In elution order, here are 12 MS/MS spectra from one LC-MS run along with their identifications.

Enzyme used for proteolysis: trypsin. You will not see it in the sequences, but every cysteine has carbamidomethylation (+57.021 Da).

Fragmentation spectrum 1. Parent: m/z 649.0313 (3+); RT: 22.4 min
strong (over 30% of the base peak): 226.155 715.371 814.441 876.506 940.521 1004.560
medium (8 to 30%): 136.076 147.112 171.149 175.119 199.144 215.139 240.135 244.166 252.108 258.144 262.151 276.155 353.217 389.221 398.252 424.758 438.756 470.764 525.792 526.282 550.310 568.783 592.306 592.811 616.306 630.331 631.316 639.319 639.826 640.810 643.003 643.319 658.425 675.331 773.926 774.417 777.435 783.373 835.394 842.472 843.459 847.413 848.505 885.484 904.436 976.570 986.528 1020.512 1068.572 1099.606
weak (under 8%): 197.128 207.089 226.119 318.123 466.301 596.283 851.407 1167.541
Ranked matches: {"AGIRPPQGVQPKPVQESR as its M+1 isotope": "probable, 90%"}
What each peak is:
y1 175.12
y2 262.15
y6 715.37
y7 843.46
y8 940.52
y8^2 470.76
y9 1068.57
y14^2 773.93
b4 398.25
b8 777.44
b8^2 389.22
b9 876.51
b9^2 438.76
b10 1004.56
b17^2 885.48
y9-18^2 525.79
y9-17^2 526.28
a9 848.51
a10 976.57
int(PV) 197.13
int(PQ) 226.12
int(PK) 226.16

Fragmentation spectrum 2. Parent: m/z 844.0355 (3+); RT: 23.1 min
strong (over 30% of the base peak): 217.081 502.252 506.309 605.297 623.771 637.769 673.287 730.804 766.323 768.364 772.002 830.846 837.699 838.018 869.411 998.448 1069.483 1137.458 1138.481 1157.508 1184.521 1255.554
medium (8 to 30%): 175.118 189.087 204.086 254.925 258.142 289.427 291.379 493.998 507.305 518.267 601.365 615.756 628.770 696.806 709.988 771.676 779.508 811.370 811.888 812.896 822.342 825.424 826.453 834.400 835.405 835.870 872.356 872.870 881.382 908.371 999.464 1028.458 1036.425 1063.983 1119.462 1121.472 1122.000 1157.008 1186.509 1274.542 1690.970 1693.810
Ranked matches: {"SEADAYRDQTHADAETYSQNTR as its M+1 isotope": "secure, 99%"}
What each peak is:
y1 175.12
y4 518.27
y5 605.30
y6 768.36
y7 869.41
y8 998.45
y9 1069.48
y10 1184.52
y11 1255.55
y12^2 696.81
y14^2 811.37
y17^2 1028.46
y18^2 1063.98
y19^2 1121.47
y20^2 1157.01
y20^3 771.68
b2 217.08
b8 908.37
b9 1036.43
b10 1137.46
b11 1274.54
b11^2 637.77
b12^2 673.29
b13^2 730.80
b14^2 766.32
b15^2 830.85
b16^2 881.38
b10-18 1119.46
b11-18^2 628.77
b15-17^2 822.34
b16-18^2 872.36
b16-17^2 872.87
a2 189.09
precursor-18^3 837.70
precursor-17^3 838.02
y20^2+i 1157.51

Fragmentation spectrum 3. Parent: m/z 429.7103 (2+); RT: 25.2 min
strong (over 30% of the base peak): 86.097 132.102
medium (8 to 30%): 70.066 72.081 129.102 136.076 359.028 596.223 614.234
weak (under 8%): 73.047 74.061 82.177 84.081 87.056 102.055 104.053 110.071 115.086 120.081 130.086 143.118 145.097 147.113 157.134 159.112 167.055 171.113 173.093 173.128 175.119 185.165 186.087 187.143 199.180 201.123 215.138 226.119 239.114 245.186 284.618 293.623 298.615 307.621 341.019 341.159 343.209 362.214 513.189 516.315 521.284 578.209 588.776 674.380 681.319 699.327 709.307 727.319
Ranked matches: {"HTCGGTLI": "probable, 90%"}
What each peak is:
y1 132.10
y2 245.19
b2 239.11
b5 513.19
b6 614.23
b6^2 307.62
b7 727.32
b6-18 596.22
b6-18^2 298.62
b7-18 709.31
a7 699.33
int(TL-28) 187.14
int(TL) 215.14
imm T 74.06
imm L/I 86.10
imm H 110.07

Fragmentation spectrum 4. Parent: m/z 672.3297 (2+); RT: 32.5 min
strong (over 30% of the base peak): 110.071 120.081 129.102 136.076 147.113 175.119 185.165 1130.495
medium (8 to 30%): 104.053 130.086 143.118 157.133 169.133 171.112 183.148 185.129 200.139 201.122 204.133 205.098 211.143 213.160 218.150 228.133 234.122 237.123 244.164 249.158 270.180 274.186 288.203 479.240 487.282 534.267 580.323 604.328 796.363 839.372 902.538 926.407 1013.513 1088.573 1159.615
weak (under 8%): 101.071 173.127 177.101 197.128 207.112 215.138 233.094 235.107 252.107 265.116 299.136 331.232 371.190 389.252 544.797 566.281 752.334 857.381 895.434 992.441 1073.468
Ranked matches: {"VLGFSSADSSSASK as its M+1 isotope": "secure, 98%"}
What each peak is:
y1 147.11
y5 479.24
y6 566.28
y8 752.33
y9 839.37
y10 926.41
y11 1073.47
y12 1130.50
b2 213.16
b3 270.18
y1-18 129.10
y1-17 130.09
a2 185.17
imm F 120.08

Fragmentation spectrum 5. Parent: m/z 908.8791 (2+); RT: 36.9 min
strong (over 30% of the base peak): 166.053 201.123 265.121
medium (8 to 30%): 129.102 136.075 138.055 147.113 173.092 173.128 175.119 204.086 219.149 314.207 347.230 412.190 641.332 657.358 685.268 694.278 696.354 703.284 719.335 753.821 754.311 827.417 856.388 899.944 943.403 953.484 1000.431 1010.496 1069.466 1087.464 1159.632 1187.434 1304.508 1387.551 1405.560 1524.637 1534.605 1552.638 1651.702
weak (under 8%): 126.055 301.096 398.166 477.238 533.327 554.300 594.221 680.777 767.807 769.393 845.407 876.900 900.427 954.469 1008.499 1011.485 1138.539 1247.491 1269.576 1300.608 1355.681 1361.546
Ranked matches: {"TVLMNHCSGSCGTFVM(ox)": "secure, 99%"}
What each peak is:
y1 166.05
y2 265.12
y3 412.19
b2 201.12
b3 314.21
b6 696.35
b7 856.39
b8 943.40
b9 1000.43
b10 1087.46
b11 1247.49
b12 1304.51
b13 1405.56
b13^2 703.28
b14 1552.64
b15 1651.70
b10-18 1069.47
b13-18 1387.55
b13-18^2 694.28
b14-18 1534.61
b14-18^2 767.81
a2 173.13
a14 1524.64

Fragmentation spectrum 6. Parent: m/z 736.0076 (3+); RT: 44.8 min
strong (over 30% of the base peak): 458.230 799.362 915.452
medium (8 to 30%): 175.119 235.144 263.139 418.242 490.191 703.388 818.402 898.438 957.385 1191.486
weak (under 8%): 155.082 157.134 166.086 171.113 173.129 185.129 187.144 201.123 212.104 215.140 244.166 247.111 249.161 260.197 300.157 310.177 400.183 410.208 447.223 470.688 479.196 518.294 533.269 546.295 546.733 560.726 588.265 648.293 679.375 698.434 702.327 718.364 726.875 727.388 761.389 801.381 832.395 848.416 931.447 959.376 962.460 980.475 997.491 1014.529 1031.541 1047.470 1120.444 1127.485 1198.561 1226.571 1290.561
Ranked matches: {"M(ox)RDFYNGGYAVPGLDDTAAR as its M+1 isotope": "secure, 99%"}
What each peak is:
y1 175.12
y4 418.24
y5 533.27
y6 648.29
y7 761.39
y8 818.40
y9 915.45
y9^2 458.23
y10 1014.53
b8 957.39
b8^2 479.20
b9 1120.44
b9^2 560.73
b10 1191.49
b11 1290.56
y8-17 801.38
y9-17 898.44
y10-17 997.49
b8-17^2 470.69
b10-64 1127.49
int(PG) 155.08
int(AV) 171.11

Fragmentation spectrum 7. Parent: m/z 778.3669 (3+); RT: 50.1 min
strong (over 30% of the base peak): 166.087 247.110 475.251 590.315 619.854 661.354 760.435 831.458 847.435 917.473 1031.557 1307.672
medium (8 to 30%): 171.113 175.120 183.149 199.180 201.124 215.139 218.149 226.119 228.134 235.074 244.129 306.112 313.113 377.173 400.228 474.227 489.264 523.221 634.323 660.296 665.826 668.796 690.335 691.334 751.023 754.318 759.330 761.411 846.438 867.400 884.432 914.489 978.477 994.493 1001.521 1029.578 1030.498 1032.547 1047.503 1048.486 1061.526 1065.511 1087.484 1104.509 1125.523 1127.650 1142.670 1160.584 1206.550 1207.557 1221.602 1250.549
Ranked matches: {"QYDIHNLYGYSM(ox)AVATAEAAK as its M+1 isotope": "secure, 98%"}
What each peak is:
y2 218.15
y5 489.26
y6 590.32
y7 661.35
y8 760.44
y9 831.46
y10 978.48
y11 1065.51
b7 884.43
b8 1047.50
b9 1104.51
y2-17 201.12
y10-64 914.49
y11-64 1001.52
y11-17 1048.49
b6-17 754.32
b6-18^2 377.17
b7-17 867.40
b9-17 1087.48
b10-17 1250.55
b11-18^2 668.80
int(ATA-18) 226.12
int(ATA) 244.13
int(SM(ox)A) 306.11

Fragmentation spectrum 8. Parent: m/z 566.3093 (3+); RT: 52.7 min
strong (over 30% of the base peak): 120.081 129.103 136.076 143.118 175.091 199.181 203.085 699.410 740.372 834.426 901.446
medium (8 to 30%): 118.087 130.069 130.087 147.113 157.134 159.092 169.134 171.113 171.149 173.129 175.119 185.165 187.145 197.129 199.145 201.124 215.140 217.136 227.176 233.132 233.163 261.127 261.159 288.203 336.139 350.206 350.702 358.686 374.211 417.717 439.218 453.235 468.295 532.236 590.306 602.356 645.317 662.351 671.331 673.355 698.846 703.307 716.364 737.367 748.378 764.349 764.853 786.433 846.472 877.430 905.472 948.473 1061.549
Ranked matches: {"M(ox)LLSFELFPPKTEK as its M+1 isotope": "secure, 99%"}
What each peak is:
y1 147.11
y5 602.36
y6 699.41
y6^2 350.21
y7 846.47
b2 261.13
b3 374.21
y1-18 129.10
y1-17 130.09
y2-17^2 130.07
b2-64 197.13
b5-18 590.31
b6-64 673.36
a2 233.13
imm F 120.08

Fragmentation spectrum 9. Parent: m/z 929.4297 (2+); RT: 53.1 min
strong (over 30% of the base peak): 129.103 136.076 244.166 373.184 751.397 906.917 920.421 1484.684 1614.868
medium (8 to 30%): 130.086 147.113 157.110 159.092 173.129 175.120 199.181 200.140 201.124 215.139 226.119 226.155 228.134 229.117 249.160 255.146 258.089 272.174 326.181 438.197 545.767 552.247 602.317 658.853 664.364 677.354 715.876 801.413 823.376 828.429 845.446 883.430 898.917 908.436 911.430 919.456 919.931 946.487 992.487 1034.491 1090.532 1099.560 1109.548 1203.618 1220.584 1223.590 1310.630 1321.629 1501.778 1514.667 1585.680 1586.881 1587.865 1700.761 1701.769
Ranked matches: {"RTDYTWPCTWFAPR as its M+1 isotope": "secure, 99%"}
What each peak is:
y1 175.12
y2 272.17
y8 1034.49
y9 1220.58
y10 1321.63
y11 1484.68
y13 1700.76
b3 373.18
b6 823.38
b7 920.42
b11 1514.67
b12 1585.68
y1-18 157.11
y2-17 255.15
y3-17 326.18
precursor-18^2 919.93
imm Y 136.08
imm W 159.09
y13+i 1701.77

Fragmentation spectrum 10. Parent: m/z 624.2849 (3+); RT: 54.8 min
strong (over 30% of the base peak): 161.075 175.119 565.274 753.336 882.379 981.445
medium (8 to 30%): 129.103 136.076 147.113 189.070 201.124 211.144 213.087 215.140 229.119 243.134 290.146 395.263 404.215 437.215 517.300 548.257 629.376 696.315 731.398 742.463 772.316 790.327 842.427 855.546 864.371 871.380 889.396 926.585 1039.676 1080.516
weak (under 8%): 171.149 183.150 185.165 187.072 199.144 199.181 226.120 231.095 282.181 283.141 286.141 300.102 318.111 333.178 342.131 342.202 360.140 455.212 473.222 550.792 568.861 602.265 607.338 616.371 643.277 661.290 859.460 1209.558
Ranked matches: {"GMETELEVVEGMQFDR as its M+1 isotope": "secure, 99%"}
What each peak is:
y1 175.12
y2 290.15
y3 437.22
y4 565.27
y4^2 283.14
y5 696.32
y6 753.34
y7 882.38
y8 981.45
y9 1080.52
y10 1209.56
b2 189.07
b3 318.11
b6 661.29
b7 790.33
b8 889.40
y7-18 864.37
b3-18 300.10
b6-18 643.28
b7-18 772.32
b8-18 871.38
a2 161.08
int(VV-28) 171.15
int(EG) 187.07
int(VV) 199.14
int(EV-28) 201.12
int(EL-28) 215.14
int(EV) 229.12
int(EL) 243.13
int(VEG) 286.14
int(ETE-18) 342.13
int(LEV) 342.20
int(ETE) 360.14
int(ETEL) 473.22

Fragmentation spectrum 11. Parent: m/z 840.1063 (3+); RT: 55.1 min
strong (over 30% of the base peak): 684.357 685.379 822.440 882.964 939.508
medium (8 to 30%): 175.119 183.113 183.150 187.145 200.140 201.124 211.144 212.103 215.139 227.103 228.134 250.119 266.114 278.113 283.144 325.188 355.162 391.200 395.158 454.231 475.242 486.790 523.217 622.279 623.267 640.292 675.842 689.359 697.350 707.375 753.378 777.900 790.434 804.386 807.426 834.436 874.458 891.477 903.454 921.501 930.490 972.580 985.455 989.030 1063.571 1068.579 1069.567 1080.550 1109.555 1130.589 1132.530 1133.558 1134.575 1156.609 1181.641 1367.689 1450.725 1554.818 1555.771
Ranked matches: {"EGPEQVIPINSGDLFVHPLWNR as its M+1 isotope": "secure, 99%"}
What each peak is:
y1 175.12
y3 475.24
y5 685.38
y6 822.44
y7 921.50
y8 1068.58
y9 1181.64
y13^2 777.90
y14^2 834.44
y15^2 882.96
y16^2 939.51
y17^2 989.03
b6 640.29
b7 753.38
y15-17^2 874.46
y16-18^2 930.49
b3-18 266.11
b4-18 395.16
b5-18 523.22
b6-18 622.28
b6-17 623.27
int(IP-28) 183.15
int(QV-28) 200.14
int(IP) 211.14
int(PE) 227.10
int(QV) 228.13
int(PIN) 325.19
int(PEQ) 355.16
int(PEQV) 454.23

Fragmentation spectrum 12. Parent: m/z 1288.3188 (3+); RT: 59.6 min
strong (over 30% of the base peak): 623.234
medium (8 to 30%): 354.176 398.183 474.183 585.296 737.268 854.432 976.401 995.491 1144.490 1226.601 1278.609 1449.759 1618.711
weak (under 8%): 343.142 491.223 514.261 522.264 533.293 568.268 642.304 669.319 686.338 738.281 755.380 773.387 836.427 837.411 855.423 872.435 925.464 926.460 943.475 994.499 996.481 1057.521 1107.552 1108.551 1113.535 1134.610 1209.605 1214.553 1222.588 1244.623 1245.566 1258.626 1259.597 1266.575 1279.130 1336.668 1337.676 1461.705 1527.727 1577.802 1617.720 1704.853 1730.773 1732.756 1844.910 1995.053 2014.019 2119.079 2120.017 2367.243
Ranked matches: {"SALQNATSVASTLLTTESAVAIIKEDTPAPAANPGMGMM as its M+3 isotope": "probable, 90%"}
What each peak is:
y6 623.23
y7 737.27
y10 976.40
y12 1144.49
y13 1245.57
y16 1617.72
y17 1730.77
y20 2014.02
b5 514.26
b6 585.30
b7 686.34
b8 773.39
b9 872.44
b10 943.48
b6-17 568.27
b7-17 669.32
b8-18 755.38
b9-18 854.43
b9-17 855.42
b10-18 925.46
b10-17 926.46
b12-18 1113.54
int(PGMG) 343.14
int(PAAN) 354.18
int(PGMGM) 474.18
int(PAPAAN) 522.26
y16+i 1618.71